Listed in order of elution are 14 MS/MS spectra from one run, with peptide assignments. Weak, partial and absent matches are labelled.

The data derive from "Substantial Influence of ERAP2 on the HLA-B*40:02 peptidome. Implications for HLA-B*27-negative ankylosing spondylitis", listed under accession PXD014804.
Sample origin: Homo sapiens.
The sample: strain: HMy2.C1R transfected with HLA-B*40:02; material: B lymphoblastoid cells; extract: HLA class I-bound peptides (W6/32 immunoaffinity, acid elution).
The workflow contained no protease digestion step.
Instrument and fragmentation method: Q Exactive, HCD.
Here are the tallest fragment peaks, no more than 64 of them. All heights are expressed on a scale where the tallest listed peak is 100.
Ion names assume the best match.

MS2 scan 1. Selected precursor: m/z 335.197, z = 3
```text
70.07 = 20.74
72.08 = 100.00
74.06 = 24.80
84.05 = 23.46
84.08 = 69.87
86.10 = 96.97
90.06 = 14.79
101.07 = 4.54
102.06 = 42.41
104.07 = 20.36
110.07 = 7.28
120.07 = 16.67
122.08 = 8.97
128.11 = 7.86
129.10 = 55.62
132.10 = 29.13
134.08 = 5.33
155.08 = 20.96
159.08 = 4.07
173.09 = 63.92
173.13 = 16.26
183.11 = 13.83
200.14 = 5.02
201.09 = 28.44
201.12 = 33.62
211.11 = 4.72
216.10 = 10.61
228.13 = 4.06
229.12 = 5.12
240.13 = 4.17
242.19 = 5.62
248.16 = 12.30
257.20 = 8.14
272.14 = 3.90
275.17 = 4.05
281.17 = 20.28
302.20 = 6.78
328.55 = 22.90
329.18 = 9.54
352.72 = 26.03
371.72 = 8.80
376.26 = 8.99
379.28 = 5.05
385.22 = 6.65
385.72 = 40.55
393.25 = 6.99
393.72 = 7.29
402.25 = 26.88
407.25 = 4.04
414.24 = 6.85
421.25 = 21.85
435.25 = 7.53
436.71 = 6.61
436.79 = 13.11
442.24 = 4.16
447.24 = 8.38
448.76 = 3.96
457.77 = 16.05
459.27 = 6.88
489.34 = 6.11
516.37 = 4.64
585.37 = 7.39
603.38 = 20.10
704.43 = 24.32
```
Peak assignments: y1 +T 120.07, y2 +K 248.16, y3 +K 376.26, y4 +I 489.34, y5 +N 603.38, y5²⁺ 302.20, y6 +T 704.43, y6²⁺ 352.72, y7²⁺ +V 402.25, b2 +AE 201.09, y1-H2O 102.06, y5-H2O 585.37, y7-H2O²⁺ 393.25, y8-H2O²⁺ 457.77, a2 173.09, VT-CO internal 173.13, VT-H2O internal 183.11, NI-CO internal 200.14, VT internal 201.12, EV-H2O internal 211.11, TN internal 216.10, NI internal 228.13, EV internal 229.12, IK internal 242.19, KK internal 257.20, TNI internal 329.18, imm. V 72.08, imm. T 74.06, imm. E-H2O 84.05, imm. K-NH3 84.08, imm. L/I 86.10
Match: AEVTNIKKT, 0.99
Elemental formula: C43H78N12O15; Calculated mass: 1002.5710 Da; Share of listed intensity explained: 64%; Observed mass: 1002.569 Da; Order not shown by the fragments: A1-E2

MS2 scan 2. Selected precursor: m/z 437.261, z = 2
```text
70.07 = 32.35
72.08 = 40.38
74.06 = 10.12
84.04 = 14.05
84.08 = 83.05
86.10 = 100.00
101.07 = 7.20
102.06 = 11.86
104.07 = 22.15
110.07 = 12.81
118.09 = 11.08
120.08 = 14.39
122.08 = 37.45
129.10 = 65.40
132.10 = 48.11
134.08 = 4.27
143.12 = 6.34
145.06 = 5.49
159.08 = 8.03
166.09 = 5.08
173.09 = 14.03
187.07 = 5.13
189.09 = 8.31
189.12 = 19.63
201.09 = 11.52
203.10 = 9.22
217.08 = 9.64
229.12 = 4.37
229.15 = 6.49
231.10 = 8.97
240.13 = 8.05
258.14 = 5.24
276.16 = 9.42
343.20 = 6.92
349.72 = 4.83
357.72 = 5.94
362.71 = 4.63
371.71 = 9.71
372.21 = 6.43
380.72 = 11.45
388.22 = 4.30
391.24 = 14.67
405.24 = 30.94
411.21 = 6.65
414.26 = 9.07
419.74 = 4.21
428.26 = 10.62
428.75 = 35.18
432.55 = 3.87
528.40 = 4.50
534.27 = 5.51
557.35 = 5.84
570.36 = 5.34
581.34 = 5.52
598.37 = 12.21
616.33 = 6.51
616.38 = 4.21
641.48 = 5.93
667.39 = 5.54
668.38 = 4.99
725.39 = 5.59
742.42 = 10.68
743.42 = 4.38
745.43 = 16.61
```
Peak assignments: y1 +L 132.10, y2 +G 189.12, y3 +S 276.16, y6 +RAI 616.38, y7 +E 745.43, b2 +KE 258.14, b5 +RAI 598.37, b6²⁺ +S 343.20, b7 +G 742.42, b7²⁺ 371.71, b2-H2O 240.13, b5-NH3 581.34, b6-H2O 667.39, b6-NH3 668.38, b7-NH3 725.39, b7-H2O²⁺ 362.71, prec-H2O²⁺ 428.26, prec-NH3²⁺ 428.75, imm. E-H2O 84.04, imm. K-NH3 84.08, imm. L/I 86.10, imm. E 102.06
Match: KERAISGL, 0.98
Elemental formula: C37H68N12O12; Calculated mass: 872.5080 Da; Share of listed intensity explained: 46%; Observed mass: 872.507 Da; Order not shown by the fragments: R3-I5

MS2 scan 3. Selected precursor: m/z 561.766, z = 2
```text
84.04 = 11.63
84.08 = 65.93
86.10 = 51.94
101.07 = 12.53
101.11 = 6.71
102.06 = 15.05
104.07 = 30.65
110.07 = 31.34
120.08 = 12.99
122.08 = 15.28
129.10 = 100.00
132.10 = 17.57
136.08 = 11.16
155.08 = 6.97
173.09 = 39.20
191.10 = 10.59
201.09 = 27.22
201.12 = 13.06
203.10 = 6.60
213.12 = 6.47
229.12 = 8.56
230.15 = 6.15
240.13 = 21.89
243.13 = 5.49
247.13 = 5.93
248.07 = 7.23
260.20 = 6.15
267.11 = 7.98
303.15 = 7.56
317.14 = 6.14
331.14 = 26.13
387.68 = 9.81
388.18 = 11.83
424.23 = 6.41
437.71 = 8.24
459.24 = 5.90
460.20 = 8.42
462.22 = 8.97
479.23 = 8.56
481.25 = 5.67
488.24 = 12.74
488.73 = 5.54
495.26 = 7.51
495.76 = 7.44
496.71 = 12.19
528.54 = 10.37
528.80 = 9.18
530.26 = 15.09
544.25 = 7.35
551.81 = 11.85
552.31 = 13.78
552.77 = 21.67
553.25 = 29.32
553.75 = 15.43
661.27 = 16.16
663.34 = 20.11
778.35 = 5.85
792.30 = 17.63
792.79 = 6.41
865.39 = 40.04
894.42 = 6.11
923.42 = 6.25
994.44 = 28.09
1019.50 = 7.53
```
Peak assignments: y3 +HRF 459.24, y5 +GF 663.34, y6 +D 778.35, y7 +S 865.39, y8 +E 994.44, b4 460.20, b8²⁺ 479.23, b2-H2O 240.13, a1 101.11, a2 230.15, prec-H2O²⁺ 552.77, prec-NH3²⁺ 553.25, imm. E-H2O 84.04, imm. K-NH3 84.08, imm. E 102.06, imm. H 110.07, imm. F 120.08
Match: KESDGFHRF, 0.90
Elemental formula: C50H71N15O15; Calculated mass: 1121.5254 Da; Share of listed intensity explained: 34%; Observed mass: 1121.517 Da; Order not shown by the fragments: G5-F6, H7-R8

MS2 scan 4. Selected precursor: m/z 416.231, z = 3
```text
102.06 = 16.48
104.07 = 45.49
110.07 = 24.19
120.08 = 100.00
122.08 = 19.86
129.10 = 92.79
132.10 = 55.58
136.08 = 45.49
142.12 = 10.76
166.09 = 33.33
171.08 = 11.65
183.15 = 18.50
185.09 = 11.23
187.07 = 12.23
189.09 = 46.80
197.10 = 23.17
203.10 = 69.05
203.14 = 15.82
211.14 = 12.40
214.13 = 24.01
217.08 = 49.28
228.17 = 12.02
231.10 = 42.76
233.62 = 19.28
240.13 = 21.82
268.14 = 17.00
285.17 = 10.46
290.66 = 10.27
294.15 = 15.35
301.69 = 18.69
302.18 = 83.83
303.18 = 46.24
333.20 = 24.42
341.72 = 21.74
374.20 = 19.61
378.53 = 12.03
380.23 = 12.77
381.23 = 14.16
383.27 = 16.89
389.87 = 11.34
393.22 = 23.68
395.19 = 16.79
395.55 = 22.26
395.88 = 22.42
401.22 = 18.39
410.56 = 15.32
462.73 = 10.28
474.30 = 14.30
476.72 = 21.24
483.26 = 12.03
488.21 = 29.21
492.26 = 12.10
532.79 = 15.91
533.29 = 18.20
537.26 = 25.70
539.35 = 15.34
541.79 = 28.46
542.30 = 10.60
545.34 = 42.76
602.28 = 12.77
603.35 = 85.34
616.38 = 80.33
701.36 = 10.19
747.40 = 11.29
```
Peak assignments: y1 +F 166.09, y4 +KEN 537.26, y6 +PI 747.40, y6²⁺ 374.20, b2-H2O 240.13, b4-NH3 483.26, b5-NH3²⁺ 290.66, b9-NH3²⁺ 532.79, prec-NH3³⁺ 410.56, imm. E 102.06, imm. F 120.08, b9-NH3²⁺ 13C 533.29
Match: KEKNPIKENF, 0.90
Elemental formula: C56H91N15O17; Calculated mass: 1245.6717 Da; Share of listed intensity explained: 17%; Observed mass: 1245.671 Da; Order not shown by the fragments: K1-N4, P5-I6, K7-N9

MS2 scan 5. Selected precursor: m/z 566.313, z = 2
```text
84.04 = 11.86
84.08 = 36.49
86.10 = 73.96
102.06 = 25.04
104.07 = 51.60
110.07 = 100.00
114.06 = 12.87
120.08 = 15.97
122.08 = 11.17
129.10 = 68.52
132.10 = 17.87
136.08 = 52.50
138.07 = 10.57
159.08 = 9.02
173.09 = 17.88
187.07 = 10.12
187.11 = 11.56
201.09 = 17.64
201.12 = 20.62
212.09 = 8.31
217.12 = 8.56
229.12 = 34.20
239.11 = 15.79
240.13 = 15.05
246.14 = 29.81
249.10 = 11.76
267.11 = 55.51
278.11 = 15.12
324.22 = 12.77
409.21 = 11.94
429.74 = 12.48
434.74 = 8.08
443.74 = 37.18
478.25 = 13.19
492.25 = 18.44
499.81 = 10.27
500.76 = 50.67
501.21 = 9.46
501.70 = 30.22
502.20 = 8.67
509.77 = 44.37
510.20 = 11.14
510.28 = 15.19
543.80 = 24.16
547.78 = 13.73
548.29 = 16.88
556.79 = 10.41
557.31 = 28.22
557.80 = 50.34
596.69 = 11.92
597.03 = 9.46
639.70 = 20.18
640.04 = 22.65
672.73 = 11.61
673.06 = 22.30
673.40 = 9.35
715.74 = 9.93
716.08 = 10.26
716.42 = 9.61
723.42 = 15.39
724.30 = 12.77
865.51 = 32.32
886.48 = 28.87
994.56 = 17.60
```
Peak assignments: y1 +L 132.10, y2 +N 246.14, y3 +Y 409.21, y7 865.51, y8 +E 994.56, b2 +HE 267.11, b6 723.42, b7 +Y 886.48, b7²⁺ 443.74, b8²⁺ +N 500.76, y2-NH3 229.12, b2-H2O 249.10, b7-H2O²⁺ 434.74, b8-NH3²⁺ 492.25, a2 239.11, prec-H2O²⁺ 557.31, prec-NH3²⁺ 557.80, SI internal 201.12, YN internal 278.11, imm. E-H2O 84.04, imm. K-NH3 84.08, imm. L/I 86.10, imm. E 102.06, imm. H 110.07, imm. Y 136.08
Match: HEKKSIYNL, 0.99
Elemental formula: C51H82N14O15; Calculated mass: 1130.6084 Da; Share of listed intensity explained: 55%; Observed mass: 1130.611 Da; Order not shown by the fragments: K3-I6

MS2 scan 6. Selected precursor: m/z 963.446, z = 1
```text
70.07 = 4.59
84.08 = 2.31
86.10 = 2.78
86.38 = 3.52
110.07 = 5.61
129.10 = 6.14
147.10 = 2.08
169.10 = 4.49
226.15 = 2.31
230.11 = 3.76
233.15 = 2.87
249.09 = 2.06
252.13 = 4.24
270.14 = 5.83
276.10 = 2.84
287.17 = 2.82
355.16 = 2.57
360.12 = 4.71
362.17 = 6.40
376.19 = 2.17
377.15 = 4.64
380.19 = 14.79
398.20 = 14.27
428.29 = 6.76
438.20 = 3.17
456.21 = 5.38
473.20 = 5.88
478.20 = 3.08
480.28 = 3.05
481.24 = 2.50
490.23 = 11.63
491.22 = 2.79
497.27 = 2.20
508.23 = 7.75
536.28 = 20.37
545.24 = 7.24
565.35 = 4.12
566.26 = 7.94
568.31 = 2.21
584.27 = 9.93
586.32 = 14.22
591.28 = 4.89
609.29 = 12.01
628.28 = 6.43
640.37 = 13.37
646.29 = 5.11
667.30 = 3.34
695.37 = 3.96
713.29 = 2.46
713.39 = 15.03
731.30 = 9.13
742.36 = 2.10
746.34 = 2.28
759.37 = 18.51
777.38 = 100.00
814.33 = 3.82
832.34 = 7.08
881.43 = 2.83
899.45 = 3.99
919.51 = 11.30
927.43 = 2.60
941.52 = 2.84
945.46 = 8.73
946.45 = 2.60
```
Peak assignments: y2 +TL 233.15, y3 +M(+15.99) 380.19, y5 +TQ 609.29, y7 +PA 777.38, b4 355.16, b5 +T 456.21, b6 +Q 584.27, b7 +M(+15.99) 731.30, b8 +T 832.34, y3-H2O 362.17, y4-H2O 490.23, y5-H2O 591.28, y7-H2O 759.37, b5-H2O 438.20, b6-H2O 566.26, b7-CH4SO 667.30, b7-H2O 713.29, prec-CH4SO 899.45, PA internal 169.10, TQ internal 230.11, M(+15.99)T internal 249.09, PAT-H2O internal 252.13, PAT internal 270.14, QM(+15.99) internal 276.10, TQM(+15.99) internal 377.15, PATQ internal 398.20, TQM(+15.99)T internal 478.20, PATQM(+15.99) internal 545.24, PATQM(+15.99)T internal 646.29, imm. P 70.07, imm. L/I 86.10
Match: GEPATQM(+15.99)TL, 0.99
Elemental formula: C39H66N10O16S; Calculated mass: 962.4379 Da; Share of listed intensity explained: 62%; Observed mass: 962.439 Da; Order not shown by the fragments: G1-E2, P3-A4

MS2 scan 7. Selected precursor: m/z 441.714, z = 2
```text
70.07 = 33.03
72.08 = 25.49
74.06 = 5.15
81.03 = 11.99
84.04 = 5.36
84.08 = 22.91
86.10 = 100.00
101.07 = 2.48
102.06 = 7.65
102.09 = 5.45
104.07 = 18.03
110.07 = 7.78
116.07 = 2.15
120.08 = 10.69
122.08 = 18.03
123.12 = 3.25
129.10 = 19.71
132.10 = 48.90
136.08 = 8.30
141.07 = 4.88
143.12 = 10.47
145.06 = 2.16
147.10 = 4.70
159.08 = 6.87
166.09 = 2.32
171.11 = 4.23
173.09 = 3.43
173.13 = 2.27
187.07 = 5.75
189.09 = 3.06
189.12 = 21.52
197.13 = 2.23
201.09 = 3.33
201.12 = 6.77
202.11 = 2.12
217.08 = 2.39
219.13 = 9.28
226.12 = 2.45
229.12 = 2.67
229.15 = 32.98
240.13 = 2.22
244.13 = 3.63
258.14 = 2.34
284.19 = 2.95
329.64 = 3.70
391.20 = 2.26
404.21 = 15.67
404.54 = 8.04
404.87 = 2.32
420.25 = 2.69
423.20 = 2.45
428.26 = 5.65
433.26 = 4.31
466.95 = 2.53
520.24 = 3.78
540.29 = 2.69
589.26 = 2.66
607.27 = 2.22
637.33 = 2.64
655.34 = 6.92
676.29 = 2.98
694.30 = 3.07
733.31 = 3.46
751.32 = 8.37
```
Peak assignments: y1 +L 132.10, y2 +G 189.12, b2 +KD 244.13, b3 +F 391.20, b4 +E 520.24, b5 +S 607.27, b6 +S 694.30, b7 +G 751.32, y2-H2O 171.11, y3-H2O 258.14, b2-H2O 226.12, b5-H2O 589.26, b6-H2O 676.29, b7-H2O 733.31, imm. E-H2O 84.04, imm. K-NH3 84.08, imm. L/I 86.10, imm. E 102.06, imm. F 120.08
Match: KDFESSGL, 0.99
Elemental formula: C38H59N9O15; Calculated mass: 881.4131 Da; Share of listed intensity explained: 44%; Observed mass: 881.413 Da; Order not shown by the fragments: K1-D2

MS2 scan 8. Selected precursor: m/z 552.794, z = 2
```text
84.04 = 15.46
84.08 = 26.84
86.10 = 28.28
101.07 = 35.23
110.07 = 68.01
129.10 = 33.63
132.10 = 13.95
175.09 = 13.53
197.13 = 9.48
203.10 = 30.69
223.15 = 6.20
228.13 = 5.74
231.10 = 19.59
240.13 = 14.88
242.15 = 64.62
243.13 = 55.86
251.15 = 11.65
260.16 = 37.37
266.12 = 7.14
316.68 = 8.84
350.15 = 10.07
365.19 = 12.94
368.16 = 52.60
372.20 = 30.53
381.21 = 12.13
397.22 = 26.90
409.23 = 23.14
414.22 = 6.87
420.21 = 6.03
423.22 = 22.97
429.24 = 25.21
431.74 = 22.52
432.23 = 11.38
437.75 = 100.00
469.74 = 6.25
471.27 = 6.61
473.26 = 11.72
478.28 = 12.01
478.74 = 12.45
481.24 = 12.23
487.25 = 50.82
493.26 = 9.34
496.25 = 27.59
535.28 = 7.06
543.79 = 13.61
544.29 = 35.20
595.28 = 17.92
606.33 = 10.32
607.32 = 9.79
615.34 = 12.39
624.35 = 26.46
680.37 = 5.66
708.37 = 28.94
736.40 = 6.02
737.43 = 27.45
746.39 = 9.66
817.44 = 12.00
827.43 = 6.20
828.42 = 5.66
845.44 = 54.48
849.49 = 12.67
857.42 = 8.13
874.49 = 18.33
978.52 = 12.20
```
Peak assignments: y1 +L 132.10, y2 +Q 260.16, y3 +H 397.22, y5 +NI 624.35, y6 +I 737.43, y7 +H 874.49, y7²⁺ 437.75, b2 +TE 231.10, b3 +H 368.16, b4 +I 481.24, b5 +N 595.28, b6 +I 708.37, b7²⁺ +H 423.22, b8²⁺ +Q 487.25, y2-H2O 242.15, y2-NH3 243.13, y5-NH3 607.32, y7-NH3²⁺ 429.24, y8-H2O²⁺ 493.26, b3-H2O 350.15, a2 203.10, a6 680.37, prec-H2O²⁺ 543.79, prec-NH3²⁺ 544.29, HI-CO internal 223.15, IN internal 228.13, HI internal 251.15, HQ internal 266.12, HIN internal 365.19, HINI internal 478.28, imm. E-H2O 84.04, imm. L/I 86.10, imm. Q 101.07, imm. H 110.07
Match: TEHINIHQL, 0.99
Elemental formula: C48H77N15O15; Calculated mass: 1103.5724 Da; Share of listed intensity explained: 68%; Observed mass: 1103.573 Da; Order not shown by the fragments: T1-E2

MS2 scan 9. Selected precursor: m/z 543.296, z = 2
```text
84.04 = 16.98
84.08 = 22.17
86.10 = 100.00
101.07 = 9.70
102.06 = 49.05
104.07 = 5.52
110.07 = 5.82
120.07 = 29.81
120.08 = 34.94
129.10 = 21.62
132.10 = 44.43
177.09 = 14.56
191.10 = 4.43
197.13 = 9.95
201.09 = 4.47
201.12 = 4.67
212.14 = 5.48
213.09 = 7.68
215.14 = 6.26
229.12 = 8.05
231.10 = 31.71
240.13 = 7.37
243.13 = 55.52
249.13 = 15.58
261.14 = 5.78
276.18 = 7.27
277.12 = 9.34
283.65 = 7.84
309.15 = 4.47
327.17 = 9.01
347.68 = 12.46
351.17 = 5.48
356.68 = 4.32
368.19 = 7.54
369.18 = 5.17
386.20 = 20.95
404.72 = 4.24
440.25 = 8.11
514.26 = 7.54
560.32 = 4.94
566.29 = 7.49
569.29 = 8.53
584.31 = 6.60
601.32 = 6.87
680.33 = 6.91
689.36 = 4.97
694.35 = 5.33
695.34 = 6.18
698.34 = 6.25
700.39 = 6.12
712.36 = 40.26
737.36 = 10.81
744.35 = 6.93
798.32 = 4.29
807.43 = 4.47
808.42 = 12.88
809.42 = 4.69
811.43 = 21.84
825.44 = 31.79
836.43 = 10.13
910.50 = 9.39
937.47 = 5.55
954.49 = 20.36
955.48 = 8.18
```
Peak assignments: y1 +L 132.10, y2 +E 261.14, y6 700.39, b3 +KEQ 386.20, b5 +PT 584.31, b6 +Q 712.36, b6²⁺ 356.68, b7 +L 825.44, b8 +E 954.49, y2-H2O 243.13, b2-H2O 240.13, b3-H2O 368.19, b3-NH3 369.18, b5-H2O 566.29, b5-H2O²⁺ 283.65, b6-H2O 694.35, b6-NH3 695.34, b6-H2O²⁺ 347.68, b7-H2O 807.43, b7-NH3 808.42, b8-NH3 937.47, QPT-H2O internal 309.15, QPT internal 327.17, PTQL internal 440.25, PTQLE internal 569.29, imm. E-H2O 84.04, imm. K-NH3 84.08, imm. L/I 86.10, imm. Q 101.07, imm. E 102.06
Match: KEQPTQLEL, 0.99
Elemental formula: C47H80N12O17; Calculated mass: 1084.5764 Da; Share of listed intensity explained: 61%; Observed mass: 1084.577 Da; Order not shown by the fragments: K1-Q3, P4-T5

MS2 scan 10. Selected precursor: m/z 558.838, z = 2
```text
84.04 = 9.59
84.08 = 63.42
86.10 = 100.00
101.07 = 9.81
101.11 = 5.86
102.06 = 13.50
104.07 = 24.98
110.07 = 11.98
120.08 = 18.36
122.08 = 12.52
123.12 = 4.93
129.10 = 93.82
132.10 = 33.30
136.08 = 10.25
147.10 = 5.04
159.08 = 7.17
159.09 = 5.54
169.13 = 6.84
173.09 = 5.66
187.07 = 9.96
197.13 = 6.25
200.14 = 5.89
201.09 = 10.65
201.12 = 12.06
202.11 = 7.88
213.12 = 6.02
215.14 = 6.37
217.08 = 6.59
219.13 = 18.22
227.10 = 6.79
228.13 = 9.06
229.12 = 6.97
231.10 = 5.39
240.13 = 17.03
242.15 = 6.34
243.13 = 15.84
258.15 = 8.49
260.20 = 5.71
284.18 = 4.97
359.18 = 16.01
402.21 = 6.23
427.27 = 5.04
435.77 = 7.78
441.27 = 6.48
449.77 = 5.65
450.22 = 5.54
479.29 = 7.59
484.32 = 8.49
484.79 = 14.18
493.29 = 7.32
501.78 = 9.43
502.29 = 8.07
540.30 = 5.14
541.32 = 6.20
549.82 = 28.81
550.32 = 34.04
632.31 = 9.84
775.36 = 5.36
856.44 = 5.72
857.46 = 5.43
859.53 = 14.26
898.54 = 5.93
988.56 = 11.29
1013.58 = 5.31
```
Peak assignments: y1 +L 132.10, y2 +S 219.13, y8 859.53, y9 +E 988.56, b2 +KE 258.15, b8 898.54, b8²⁺ 449.77, b9²⁺ +S 493.29, y2-H2O 201.12, b2-H2O 240.13, a1 101.11, prec-NH3²⁺ 550.32, imm. E-H2O 84.04, imm. K-NH3 84.08, imm. L/I 86.10, imm. E 102.06
Match: KEATKINLSL, 0.90
Elemental formula: C49H89N13O16; Calculated mass: 1115.6550 Da; Share of listed intensity explained: 42%; Observed mass: 1115.661 Da; Order not shown by the fragments: A3-L8

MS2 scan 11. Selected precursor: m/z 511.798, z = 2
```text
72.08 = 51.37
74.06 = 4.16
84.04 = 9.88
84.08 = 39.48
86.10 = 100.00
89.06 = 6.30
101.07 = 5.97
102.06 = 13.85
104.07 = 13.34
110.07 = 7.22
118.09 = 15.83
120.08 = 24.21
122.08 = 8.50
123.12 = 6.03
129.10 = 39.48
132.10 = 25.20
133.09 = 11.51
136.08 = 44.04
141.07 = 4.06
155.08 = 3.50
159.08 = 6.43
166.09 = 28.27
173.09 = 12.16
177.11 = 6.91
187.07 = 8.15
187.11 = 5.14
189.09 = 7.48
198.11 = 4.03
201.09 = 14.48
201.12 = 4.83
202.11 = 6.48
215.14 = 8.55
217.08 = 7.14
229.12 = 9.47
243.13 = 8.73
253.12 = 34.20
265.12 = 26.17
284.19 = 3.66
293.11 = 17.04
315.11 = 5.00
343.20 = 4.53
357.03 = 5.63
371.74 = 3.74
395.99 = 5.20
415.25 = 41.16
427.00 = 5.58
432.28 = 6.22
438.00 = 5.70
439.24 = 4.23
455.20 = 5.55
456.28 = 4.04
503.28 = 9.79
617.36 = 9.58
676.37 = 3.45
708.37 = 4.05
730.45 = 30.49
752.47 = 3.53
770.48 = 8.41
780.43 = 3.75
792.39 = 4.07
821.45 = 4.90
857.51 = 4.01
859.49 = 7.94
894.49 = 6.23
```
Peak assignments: y1 +F 166.09, y2 +S 253.12, y8 894.49, b3 +KDV 343.20, b7 770.48, b8 +S 857.51, b7-H2O 752.47, prec-NH3²⁺ 503.28, DVKI internal 456.28, imm. V 72.08, imm. K-NH3 84.08, imm. L/I 86.10, imm. F 120.08
Match: KDVKISVSF, 0.80; else anything else, 0.20
Observed mass: 1021.581 Da
Probable co-eluting peptide: YEIERTIV/2 at m/z 511.78, with y1 118.09, b2 293.11, y5 617.36, y6 730.45, b6 792.39, y7 859.49

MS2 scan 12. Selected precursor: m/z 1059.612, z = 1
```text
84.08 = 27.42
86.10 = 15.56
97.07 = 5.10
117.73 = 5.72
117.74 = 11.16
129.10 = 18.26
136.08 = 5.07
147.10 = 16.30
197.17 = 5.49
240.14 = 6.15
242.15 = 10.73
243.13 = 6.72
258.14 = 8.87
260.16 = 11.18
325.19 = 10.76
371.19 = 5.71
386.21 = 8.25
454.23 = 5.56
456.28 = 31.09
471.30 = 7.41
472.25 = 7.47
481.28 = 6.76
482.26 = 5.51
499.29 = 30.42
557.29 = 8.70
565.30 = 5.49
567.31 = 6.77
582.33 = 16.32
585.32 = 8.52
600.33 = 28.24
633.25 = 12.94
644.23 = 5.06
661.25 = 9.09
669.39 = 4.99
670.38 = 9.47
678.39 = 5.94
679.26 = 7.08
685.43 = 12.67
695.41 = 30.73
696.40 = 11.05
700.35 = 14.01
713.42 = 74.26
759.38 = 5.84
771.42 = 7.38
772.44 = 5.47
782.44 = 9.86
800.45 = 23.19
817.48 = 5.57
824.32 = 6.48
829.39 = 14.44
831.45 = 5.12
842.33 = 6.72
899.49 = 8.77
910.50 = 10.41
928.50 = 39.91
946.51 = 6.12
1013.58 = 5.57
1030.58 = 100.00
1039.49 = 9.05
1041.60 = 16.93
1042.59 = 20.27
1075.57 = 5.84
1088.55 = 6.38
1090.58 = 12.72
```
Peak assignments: y2 +QL 260.16, b2 +KE 258.14, b3 +Q 386.21, b4 +I 499.29, b5 +T 600.33, b6 +I 713.42, b7 +S 800.45, b8 +Q 928.50, y2-H2O 242.15, b4-H2O 481.28, b4-NH3 482.26, b5-H2O 582.33, b6-H2O 695.41, b6-NH3 696.40, b7-H2O 782.44, b8-H2O 910.50, a6 685.43, prec-H2O 1041.60, prec-NH3 1042.59, EQI internal 371.19, QITI internal 456.28, imm. K-NH3 84.08, imm. L/I 86.10
Match: KEQITISQL, 0.90
Elemental formula: C46H82N12O16; Calculated mass: 1058.5972 Da; Share of listed intensity explained: 52%; Observed mass: 1058.605 Da; Order not shown by the fragments: K1-E2

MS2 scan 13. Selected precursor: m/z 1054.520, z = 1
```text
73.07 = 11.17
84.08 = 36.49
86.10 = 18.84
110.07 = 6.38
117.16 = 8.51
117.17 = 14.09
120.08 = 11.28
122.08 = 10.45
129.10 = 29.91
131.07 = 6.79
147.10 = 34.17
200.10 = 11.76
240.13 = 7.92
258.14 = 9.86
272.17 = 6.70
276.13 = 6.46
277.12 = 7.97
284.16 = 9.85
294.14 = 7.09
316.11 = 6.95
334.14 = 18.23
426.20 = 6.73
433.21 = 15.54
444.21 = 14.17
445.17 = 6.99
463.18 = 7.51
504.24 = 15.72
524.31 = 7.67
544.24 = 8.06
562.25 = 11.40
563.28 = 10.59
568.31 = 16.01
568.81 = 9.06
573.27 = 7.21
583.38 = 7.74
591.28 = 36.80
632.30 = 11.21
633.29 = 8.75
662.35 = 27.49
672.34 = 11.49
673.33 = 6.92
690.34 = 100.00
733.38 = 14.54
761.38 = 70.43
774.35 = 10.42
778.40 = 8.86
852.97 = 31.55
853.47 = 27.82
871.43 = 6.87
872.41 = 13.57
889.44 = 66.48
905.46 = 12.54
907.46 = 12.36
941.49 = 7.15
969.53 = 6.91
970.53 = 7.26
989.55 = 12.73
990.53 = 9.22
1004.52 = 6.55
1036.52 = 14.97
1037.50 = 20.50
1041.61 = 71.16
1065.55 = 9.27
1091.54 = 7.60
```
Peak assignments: y2 +QF 294.14, b2 +KE 258.14, b4 +GE 444.21, b5 +F 591.28, b6 +V 690.34, b7 +A 761.38, b8 +Q 889.44, y2-H2O 276.13, b4-H2O 426.20, b5-H2O 573.27, b6-H2O 672.34, b8-H2O 871.43, b8-NH3 872.41, a5 563.28, a6 662.35, a7 733.38, prec-H2O 1036.52, prec-NH3 1037.50, EGE internal 316.11, GEF internal 334.14, GEFV internal 433.21, EGEF internal 463.18, imm. K-NH3 84.08, imm. F 120.08
Match: KEGEFVAQF, 0.99
Elemental formula: C49H71N11O15; Calculated mass: 1053.5131 Da; Share of listed intensity explained: 50%; Observed mass: 1053.513 Da; Order not shown by the fragments: K1-E2, G3-E4

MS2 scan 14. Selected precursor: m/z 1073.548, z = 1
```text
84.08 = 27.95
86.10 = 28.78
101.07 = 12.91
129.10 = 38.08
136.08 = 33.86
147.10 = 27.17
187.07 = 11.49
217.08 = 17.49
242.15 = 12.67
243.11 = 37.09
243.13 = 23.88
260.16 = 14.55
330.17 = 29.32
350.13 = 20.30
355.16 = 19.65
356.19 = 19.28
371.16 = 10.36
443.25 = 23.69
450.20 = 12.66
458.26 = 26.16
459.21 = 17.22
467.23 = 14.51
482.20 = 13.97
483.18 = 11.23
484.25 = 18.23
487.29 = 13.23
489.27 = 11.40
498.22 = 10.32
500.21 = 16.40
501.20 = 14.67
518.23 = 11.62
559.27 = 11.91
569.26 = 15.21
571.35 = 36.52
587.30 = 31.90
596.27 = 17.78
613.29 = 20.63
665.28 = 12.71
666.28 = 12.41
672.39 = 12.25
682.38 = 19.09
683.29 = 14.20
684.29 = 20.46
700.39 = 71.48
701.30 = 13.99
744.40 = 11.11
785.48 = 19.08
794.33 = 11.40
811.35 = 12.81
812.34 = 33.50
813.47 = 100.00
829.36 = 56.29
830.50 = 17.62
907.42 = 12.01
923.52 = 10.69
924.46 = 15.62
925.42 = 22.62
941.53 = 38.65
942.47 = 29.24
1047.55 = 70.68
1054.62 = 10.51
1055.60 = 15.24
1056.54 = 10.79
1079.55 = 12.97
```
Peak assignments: y4 487.29, y7 +EGA 744.40, b2 +SE 217.08, b3 +I 330.17, b4 +E 459.21, b7 +GAN 701.30, b8 +Q 829.36, b9 +L 942.47, b5-H2O 498.22, b6-H2O 569.26, b7-H2O 683.29, b7-NH3 684.29, b8-H2O 811.35, b8-NH3 812.34, b9-H2O 924.46, b9-NH3 925.42, GAN internal 243.11, NQL internal 356.19, imm. L/I 86.10, imm. Q 101.07
Match: SEIEGANQLL, 0.99
Elemental formula: C45H76N12O18; Calculated mass: 1072.5401 Da; Share of listed intensity explained: 30%; Observed mass: 1072.541 Da; Order not shown by the fragments: S1-E2, G5-A6